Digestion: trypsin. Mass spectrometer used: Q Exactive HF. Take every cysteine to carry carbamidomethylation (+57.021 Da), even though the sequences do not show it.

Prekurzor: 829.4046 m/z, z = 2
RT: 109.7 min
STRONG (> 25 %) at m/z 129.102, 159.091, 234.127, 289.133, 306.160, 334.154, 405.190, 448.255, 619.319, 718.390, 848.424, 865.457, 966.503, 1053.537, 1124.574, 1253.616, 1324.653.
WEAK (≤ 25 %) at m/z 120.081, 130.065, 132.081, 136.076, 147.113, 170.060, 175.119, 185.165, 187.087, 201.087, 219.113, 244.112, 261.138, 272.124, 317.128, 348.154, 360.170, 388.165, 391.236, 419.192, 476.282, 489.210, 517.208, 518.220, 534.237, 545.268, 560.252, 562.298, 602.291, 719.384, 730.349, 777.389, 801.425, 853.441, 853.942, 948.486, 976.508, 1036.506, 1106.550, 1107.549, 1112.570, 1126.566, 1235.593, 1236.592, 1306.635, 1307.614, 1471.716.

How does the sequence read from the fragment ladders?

With a charge of 2+, the precursor at m/z 829.4046 amounts to 1656.795 Da as a neutral molecule.

The y-ion series, read from the C-terminus, with a start of 19.018 (water plus a proton):
y1 147.113: +128.095 = K
y3 391.236: +244.123 = tentatively F + P, or L/I + M, order unknown
y4 448.255: +57.019 = G
y5 562.298: +114.043 = N
y6 619.319: +57.021 = G
y7 718.390: +99.071 = V
y8 865.457: +147.067 = F
y9 966.503: +101.046 = T
y10 1053.537: +87.034 = S
y11 1124.574: +71.037 = A
y12 1253.616: +129.042 = E
y13 1324.653: +71.037 = A
y14 1471.716: +147.063 = F
Remainder from the last y ion to MH+: 186.09 = W

Reading the b ions from the N-terminus, with a proton (1.007) as the start:
b2 334.154: +333.147 = tentatively F + W, order unknown
b3 405.190: +71.036 = A
b4 534.237: +129.047 = E

Sequence with mass gaps: WFAEASTFVGNG[gap 244.123]K.

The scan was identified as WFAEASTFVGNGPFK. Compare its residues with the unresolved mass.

- PF: calculated 244.121, observed 244.123
The peptide's calculated mass is 1656.794 Da.

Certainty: firm
What each peak is: a2+ (306.160) | y13+ (1324.653) | y10+ (1053.537) | y6+ (619.319) | y11+ (1124.574) | b2+ (334.154) | imm(W) (159.091) | y12+ (1253.616) | y9+ (966.503) | y1-H2O+ (129.102) | y8+ (865.457) | b3+ (405.190) | y7+ (718.390) | y4+ (448.255) | y8-NH3+ (848.424) | y14+ (1471.716) | imm(F) (120.081) | y5+ (562.298) | y3+ (391.236) | y10-NH3+ (1036.506) | AEA internal (272.124) | FA internal (219.113) | AE internal (201.087) | FAE internal (348.154) | y6-NH3+ (602.291) | y11-NH3+ (1107.549) | FAEA internal (419.192) | y12-NH3+ (1236.592) | b4+ (534.237) | y1+ (147.113) | y13-H2O+ (1306.635) | y9-H2O+ (948.486) | y5-NH3+ (545.268)